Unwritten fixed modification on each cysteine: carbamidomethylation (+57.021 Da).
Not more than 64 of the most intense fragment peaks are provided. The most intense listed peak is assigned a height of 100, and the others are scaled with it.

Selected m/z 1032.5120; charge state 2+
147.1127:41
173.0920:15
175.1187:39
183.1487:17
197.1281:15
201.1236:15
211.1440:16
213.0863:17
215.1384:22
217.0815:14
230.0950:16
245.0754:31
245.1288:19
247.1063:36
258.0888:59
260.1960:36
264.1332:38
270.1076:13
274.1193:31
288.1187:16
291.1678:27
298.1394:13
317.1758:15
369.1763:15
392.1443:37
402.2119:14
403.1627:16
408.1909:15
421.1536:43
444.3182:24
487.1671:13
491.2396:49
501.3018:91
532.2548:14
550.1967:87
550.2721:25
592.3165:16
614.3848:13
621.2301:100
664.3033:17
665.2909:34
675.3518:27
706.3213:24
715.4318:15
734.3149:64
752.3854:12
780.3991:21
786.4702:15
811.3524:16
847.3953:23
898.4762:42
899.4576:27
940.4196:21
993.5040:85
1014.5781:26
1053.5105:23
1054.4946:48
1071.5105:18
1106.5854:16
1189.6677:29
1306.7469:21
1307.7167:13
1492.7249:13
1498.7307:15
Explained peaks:
  147.1127 y1 +K
  260.1960 y2 +L
  444.3182 y4 +AI
  993.5040 y8
  1106.5854 y9 +L
  811.3524 b6
  1071.5105 b8 +FL
  274.1193 b2-H2O
  402.2119 b3-H2O
  550.2721 b4-NH3
  664.3033 b5-H2O
  665.2909 b5-NH3
  940.4196 b7-H2O
  1053.5105 b8-H2O
  1054.4946 b8-NH3
  264.1332 a2
  392.1443 FDE internal
  421.1536 PCY internal
  550.1967 PCYE internal
  621.2301 PCYEA internal
  734.3149 PCYEAI internal
Peptide call: QYKFDEFLPCYEAILK
Chance of being right: 90%
PTMs: only the fixed ones
Mass error: +1.0 ppm
Share of listed intensity explained: 46%
Order not shown by the fragments: Q1-E6, P9-E12, A13-I14

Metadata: Biological source: Schistosoma mansoni. The sample: material: male head; time: adult, 45 days after mouse infection; sex: male. Digestion enzyme: trypsin.